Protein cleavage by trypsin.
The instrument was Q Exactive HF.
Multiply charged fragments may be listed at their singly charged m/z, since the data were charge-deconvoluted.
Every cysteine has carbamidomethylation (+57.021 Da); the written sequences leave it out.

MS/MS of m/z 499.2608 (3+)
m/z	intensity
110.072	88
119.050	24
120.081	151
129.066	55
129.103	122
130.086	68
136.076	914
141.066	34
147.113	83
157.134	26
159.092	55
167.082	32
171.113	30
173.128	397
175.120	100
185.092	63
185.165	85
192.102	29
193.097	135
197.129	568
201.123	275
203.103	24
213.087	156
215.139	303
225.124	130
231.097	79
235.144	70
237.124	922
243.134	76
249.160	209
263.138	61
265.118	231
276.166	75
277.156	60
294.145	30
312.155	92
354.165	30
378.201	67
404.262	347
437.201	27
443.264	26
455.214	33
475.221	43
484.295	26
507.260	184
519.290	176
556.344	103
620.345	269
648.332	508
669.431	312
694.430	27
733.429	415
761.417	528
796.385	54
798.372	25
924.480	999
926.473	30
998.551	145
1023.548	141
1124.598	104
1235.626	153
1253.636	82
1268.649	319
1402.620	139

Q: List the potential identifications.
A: {"ELETVYLEDTRK": 0.99}

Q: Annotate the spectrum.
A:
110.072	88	unknown
119.050	24	unknown
120.081	151	unknown
129.066	55	unknown
129.103	122	y1-H2O
130.086	68	y1-NH3
136.076	914	Imm-Y
141.066	34	unknown
147.113	83	y1
157.134	26	unknown
159.092	55	unknown
167.082	32	unknown
171.113	30	unknown
173.128	397	internal TV-CO
175.120	100	unknown
185.092	63	unknown
185.165	85	unknown
192.102	29	unknown
193.097	135	unknown
197.129	568	unknown
201.123	275	internal TV
203.103	24	internal ET-CO
213.087	156	internal ET-H2O
215.139	303	a2
225.124	130	b2-H2O
231.097	79	internal ET
235.144	70	internal VY-CO
237.124	922	unknown
243.134	76	b2
249.160	209	internal YL-CO
263.138	61	internal VY
265.118	231	unknown
276.166	75	unknown
277.156	60	internal YL
294.145	30	unknown
312.155	92	unknown
354.165	30	b3-H2O
378.201	67	unknown
404.262	347	y3
437.201	27	unknown
443.264	26	unknown
455.214	33	b4-H2O
475.221	43	unknown
484.295	26	unknown
507.260	184	unknown
519.290	176	y4
556.344	103	unknown
620.345	269	unknown
648.332	508	y5
669.431	312	unknown
694.430	27	unknown
733.429	415	unknown
761.417	528	y6
796.385	54	unknown
798.372	25	unknown
924.480	999	y7
926.473	30	unknown
998.551	145	unknown
1023.548	141	y8
1124.598	104	y9
1235.626	153	y10-H2O
1253.636	82	y10
1268.649	319	unknown
1402.620	139	unknown

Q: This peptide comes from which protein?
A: Coatomer subunit beta (SMACR_07343, A0A8S8ZH61), residues 639 to 650.

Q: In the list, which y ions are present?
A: y1, y3, y4, y5, y6, y7, y8, y9 and y10.

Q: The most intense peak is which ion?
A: The annotation at m/z 924.480 is y7, which stands for the last 7 residues (YLEDTRK), charge 1+.